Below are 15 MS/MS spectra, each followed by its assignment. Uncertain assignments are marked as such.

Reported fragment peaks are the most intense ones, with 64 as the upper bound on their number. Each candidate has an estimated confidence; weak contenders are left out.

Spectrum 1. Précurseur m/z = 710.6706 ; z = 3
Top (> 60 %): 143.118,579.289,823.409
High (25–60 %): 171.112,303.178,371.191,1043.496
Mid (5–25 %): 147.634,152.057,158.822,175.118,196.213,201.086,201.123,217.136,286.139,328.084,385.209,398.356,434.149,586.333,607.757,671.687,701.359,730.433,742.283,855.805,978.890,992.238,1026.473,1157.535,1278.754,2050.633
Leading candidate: AVAEIAAESMNGYLMFEQR [probable, 90%]
Mass error: -1.0 ppm | Bonds covered: 8 of 18
Peak assignments: 143.118 [a2+], 171.112 [b2+], 175.118 [y1+], 201.086 [internal-AE], 303.178 [y2+], 371.191 [b4+], 385.209 [internal-AEIA], 579.289 [y4+], 823.409 [y6+], 1026.473 [y8-NH3+], 1043.496 [y8+], 1157.535 [y9+]

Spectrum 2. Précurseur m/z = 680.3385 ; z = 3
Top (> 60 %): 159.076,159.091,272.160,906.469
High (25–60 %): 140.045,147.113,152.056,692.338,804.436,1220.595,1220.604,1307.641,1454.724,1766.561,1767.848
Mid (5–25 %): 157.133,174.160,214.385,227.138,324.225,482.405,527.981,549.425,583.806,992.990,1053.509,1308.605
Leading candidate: SALANQFSWQTIEEMRK [secure, 99%]
Mass error: -0.3 ppm | Bonds covered: 7 of 16
Peak assignments: 147.113 [y1+], 159.076 [b2+], 159.091 [Imm-W], 272.160 [b3+], 692.338 [y5+], 906.469 [y7+], 1220.604 [y9+], 1307.641 [y10+], 1767.848 [y14+]

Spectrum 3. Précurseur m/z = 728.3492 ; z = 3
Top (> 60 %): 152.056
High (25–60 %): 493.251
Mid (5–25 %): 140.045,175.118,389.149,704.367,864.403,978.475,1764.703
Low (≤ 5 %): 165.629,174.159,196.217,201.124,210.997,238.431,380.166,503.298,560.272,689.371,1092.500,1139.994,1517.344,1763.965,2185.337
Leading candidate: NQHIPVEC[Carbamidomethyl]LDLC[Carbamidomethyl]NSQTVR [probable, 90%]
Mass error: -0.1 ppm | Bonds covered: 8 of 17
Peak assignments: 175.118 [y1+], 380.166 [b3+], 389.149 [internal-VEC[Carbamidomethyl]], 493.251 [b4+], 503.298 [y4+], 689.371 [b6+], 704.367 [y6+], 864.403 [y7+], 1092.500 [y9+]

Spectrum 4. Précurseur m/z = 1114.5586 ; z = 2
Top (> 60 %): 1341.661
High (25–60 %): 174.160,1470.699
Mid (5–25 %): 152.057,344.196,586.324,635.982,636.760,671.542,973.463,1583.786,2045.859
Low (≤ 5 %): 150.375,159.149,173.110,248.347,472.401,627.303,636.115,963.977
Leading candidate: EATPVFIEPLSAPVETEEGGR [probable, 90%]
Mass error: +0.8 ppm | Bonds covered: 4 of 20
Peak assignments: 344.196 [internal-PVF], 586.324 [internal-PVFIE], 973.463 [y9+], 1341.661 [y13+], 1470.699 [y14+], 1583.786 [y15+]

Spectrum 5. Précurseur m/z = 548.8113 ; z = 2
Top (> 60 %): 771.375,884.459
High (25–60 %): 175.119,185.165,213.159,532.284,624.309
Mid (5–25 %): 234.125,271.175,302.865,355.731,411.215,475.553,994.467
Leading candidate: VLIFSQFSR [secure, 99%]
Mass error: +0.3 ppm | Bonds covered: 4 of 8
Peak assignments: 175.119 [y1+], 185.165 [a2+], 213.159 [b2+], 624.309 [y5+], 771.375 [y6+], 884.459 [y7+]

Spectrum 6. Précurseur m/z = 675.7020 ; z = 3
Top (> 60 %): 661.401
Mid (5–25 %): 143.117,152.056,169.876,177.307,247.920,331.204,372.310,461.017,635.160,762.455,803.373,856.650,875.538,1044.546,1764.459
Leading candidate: M[Oxidation]SNSKPVNYLTLKC[Carbamidomethyl]LLK [uncertain, 60%]
Peak assignments: 331.204 [y5++], 661.401 [y5+], 875.538 [y7+]

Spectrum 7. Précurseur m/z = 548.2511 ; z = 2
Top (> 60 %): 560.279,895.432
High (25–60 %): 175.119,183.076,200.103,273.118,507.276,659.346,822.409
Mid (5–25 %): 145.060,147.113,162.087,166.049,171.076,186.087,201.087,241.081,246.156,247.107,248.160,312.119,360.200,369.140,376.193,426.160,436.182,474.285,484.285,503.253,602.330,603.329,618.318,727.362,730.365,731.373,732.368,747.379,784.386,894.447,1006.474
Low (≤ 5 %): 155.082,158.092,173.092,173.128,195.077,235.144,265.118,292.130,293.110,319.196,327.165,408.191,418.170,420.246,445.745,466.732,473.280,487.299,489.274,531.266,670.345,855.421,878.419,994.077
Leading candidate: [Gln->pyro-Glu]-QEAGGYSTATK [secure, 99%]
Mass error: -0.3 ppm | Bonds covered: 9 of 10
Peak assignments: 147.113 [y1+], 241.081 [b2+], 248.160 [y2+], 312.119 [b3+], 319.196 [y3+], 369.140 [b4+], 420.246 [y4+], 426.160 [b5+], 507.276 [y5+], 670.345 [y6+], 727.362 [y7+], 784.386 [y8+], 855.421 [y9+]

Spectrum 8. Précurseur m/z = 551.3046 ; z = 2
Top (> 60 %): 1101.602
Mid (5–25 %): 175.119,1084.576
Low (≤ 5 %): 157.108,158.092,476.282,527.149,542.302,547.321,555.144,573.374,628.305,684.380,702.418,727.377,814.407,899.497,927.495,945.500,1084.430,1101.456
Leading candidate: RNEEVVSIR [probable, 90%]
Mass error: +0.7 ppm | Bonds covered: 7 of 8
Peak assignments: 157.108 [y1-H2O+], 158.092 [y1-NH3+], 175.119 [y1+], 542.302 [p-H2O++], 573.374 [y5+], 628.305 [b5+], 702.418 [y6+], 727.377 [b6+], 814.407 [b7+], 899.497 [a8+], 927.495 [b8+], 945.500 [y8+], 1101.602 [p+]

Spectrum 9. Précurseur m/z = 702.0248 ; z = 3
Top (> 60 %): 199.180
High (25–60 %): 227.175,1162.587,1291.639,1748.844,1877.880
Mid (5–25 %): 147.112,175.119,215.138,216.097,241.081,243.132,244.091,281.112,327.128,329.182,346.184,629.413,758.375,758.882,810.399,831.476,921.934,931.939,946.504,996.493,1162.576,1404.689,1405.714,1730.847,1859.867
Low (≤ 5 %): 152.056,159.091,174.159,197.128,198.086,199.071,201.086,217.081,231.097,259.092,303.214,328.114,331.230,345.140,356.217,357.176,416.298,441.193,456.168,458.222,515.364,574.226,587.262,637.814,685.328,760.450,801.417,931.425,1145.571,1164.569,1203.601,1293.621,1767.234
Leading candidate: LLEESQLESEDAMNVLRK [secure, 99%]
Mass error: +0.4 ppm | Bonds covered: 14 of 17
Peak assignments: 147.112 [y1+], 198.086 [internal-SQ-H2O], 199.071 [internal-ES-H2O], 199.180 [a2+], 215.138 [internal-LE-CO], 216.097 [internal-SQ], 217.081 [internal-ES], 227.175 [b2+], 231.097 [internal-EE-CO], 241.081 [internal-EE-H2O], 243.132 [internal-LE], 259.092 [internal-EE], 303.214 [y2+], 327.128 [internal-ESQ-H2O], 329.182 [internal-SQL], 345.140 [internal-ESQ], 356.217 [b3+], 416.298 [y3+], 458.222 [internal-ESQL], 515.364 [y4+], 629.413 [y5+], 637.814 [y11-NH3++], 758.375 [y13-NH3++], 758.882 [y13-NH3++ isotope], 760.450 [y6+], 810.399 [y14++], 831.476 [y7+], 946.504 [y8+], 1145.571 [y10-NH3+], 1162.587 [y10+], 1291.639 [y11+], 1404.689 [y12+], 1730.847 [y15-H2O+], 1748.844 [y15+], 1859.867 [y16-H2O+], 1877.880 [y16+]

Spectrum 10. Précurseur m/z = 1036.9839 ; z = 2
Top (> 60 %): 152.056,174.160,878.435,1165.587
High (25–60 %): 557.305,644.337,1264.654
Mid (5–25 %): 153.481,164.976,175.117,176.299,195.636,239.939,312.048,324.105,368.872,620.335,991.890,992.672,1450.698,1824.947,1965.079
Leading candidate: TFQMDGEVTSVSFSPVADR [probable, 90%]
Mass error: +0.6 ppm | Bonds covered: 6 of 18
Peak assignments: 175.117 [y1+], 557.305 [y5+], 644.337 [y6+], 878.435 [y8+], 1165.587 [y11+], 1264.654 [y12+]

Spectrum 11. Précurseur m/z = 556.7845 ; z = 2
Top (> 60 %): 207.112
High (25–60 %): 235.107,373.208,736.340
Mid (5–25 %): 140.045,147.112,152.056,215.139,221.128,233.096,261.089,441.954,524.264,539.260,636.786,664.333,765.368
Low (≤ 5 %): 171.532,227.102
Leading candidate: SFLTYQPEK [secure, 99%]
Mass error: -0.5 ppm | Bonds covered: 5 of 8
Peak assignments: 147.112 [y1+], 207.112 [a2+], 215.139 [internal-LT], 227.102 [internal-PE], 235.107 [b2+], 373.208 [y3+], 664.333 [y5+], 765.368 [y6+]

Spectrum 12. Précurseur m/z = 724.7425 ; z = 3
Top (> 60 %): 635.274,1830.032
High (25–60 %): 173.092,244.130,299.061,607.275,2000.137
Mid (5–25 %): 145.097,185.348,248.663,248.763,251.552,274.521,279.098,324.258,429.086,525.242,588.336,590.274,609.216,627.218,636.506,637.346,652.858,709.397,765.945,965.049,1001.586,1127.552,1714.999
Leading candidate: TAAVDALLIEQFNTGRLLAR [probable, 90%]
Mass error: -0.3 ppm | Bonds covered: 8 of 19
Peak assignments: 145.097 [a2+], 173.092 [b2+], 244.130 [b3+], 588.336 [y10++], 652.858 [y11++], 709.397 [y12++], 765.945 [y13++], 965.049 [y17++], 1714.999 [y15+], 1830.032 [y16+], 2000.137 [y18+]

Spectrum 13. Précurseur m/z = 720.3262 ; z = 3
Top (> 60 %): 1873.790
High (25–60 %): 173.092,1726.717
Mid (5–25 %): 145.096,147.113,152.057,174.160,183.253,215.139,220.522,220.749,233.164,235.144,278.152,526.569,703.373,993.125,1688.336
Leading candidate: TAIFEMEESRNDTEEVMK [probable, 90%]
Mass error: +0.4 ppm | Bonds covered: 5 of 17
Peak assignments: 145.096 [a2+], 147.113 [y1+], 173.092 [b2+], 278.152 [y2+], 1726.717 [y14+], 1873.790 [y15+]

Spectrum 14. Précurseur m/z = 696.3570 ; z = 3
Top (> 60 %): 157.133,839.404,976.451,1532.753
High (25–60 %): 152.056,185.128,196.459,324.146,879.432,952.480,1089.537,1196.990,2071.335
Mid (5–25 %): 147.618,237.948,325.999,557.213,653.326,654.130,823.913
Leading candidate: ALEQISDQLLHWSEYVR [probable, 90%]
Mass error: +0.4 ppm | Bonds covered: 6 of 16
Peak assignments: 157.133 [a2+], 185.128 [b2+], 324.146 [internal-HW], 653.326 [y5+], 839.404 [y6+], 976.451 [y7+], 1089.537 [y8+], 1532.753 [y12+]

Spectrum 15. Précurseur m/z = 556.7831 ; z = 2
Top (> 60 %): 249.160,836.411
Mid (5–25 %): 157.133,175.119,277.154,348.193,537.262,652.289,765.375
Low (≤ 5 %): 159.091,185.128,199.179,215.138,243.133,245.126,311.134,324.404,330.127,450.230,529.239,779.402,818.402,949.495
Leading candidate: YIALDSSSTR [secure, 99%]
Mass error: +0.6 ppm | Bonds covered: 7 of 9
Peak assignments: 157.133 [internal-IA-CO], 175.119 [y1+], 185.128 [internal-IA], 249.160 [a2+], 277.154 [b2+], 348.193 [b3+], 450.230 [y4+], 537.262 [y5+], 652.289 [y6+], 765.375 [y7+], 818.402 [y8-H2O+], 836.411 [y8+], 949.495 [y9+]

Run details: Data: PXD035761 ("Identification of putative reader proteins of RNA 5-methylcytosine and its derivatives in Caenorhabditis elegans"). The sample was sourced from Caenorhabditis elegans. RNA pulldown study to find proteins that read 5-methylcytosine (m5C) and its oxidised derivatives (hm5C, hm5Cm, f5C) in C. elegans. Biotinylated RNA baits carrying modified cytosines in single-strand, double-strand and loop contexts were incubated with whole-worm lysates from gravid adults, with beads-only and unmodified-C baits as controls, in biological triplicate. Digest: trypsin. The instrument in this experiment was Q Exactive. Note that fragments of known charge are reported as if singly charged.